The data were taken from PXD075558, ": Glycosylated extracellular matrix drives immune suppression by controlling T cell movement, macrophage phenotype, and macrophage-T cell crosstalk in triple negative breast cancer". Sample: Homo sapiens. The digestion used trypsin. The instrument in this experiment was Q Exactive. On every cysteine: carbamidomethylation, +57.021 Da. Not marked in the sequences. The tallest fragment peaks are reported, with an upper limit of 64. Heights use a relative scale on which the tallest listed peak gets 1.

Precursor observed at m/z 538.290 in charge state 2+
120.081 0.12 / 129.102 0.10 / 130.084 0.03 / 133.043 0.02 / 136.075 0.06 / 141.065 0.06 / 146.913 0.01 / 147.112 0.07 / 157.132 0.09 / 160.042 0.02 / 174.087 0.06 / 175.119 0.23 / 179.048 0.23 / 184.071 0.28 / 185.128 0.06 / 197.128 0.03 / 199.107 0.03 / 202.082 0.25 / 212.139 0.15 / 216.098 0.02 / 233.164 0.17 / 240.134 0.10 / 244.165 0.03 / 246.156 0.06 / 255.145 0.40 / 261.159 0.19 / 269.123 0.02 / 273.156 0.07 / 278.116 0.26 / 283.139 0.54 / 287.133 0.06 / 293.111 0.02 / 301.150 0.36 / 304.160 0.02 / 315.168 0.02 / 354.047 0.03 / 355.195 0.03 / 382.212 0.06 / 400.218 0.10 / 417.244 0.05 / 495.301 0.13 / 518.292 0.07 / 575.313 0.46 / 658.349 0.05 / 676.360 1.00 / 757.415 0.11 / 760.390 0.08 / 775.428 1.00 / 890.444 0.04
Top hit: (carb)-GTVVTGTLER
Chance of being right: 85%
Elemental formula: C44H78N14O17; Theoretical neutral mass: 1074.5669 Da; Explained intensity: 64%; Source protein: Elongation factor Tu, mitochondrial (TUFM, P49411); Residues: 275-284; Neutral mass: 1074.565 Da
Assignments: 775.43 y7+ | 676.36 y6+ | 283.14 b3-H2O+ | 575.31 y5+ | 301.15 b3+ | 184.07 b2-H2O+ | 202.08 b2+ | 175.12 y1+ | 757.42 y7-H2O+ | 400.22 b4+ | 518.29 y4+ | 273.16 a3+ | 382.21 b4-H2O+ | 174.09 a2+ | 287.13 y2-NH3+ | 658.35 y6-H2O+ | 417.24 y3+ | 304.16 y2+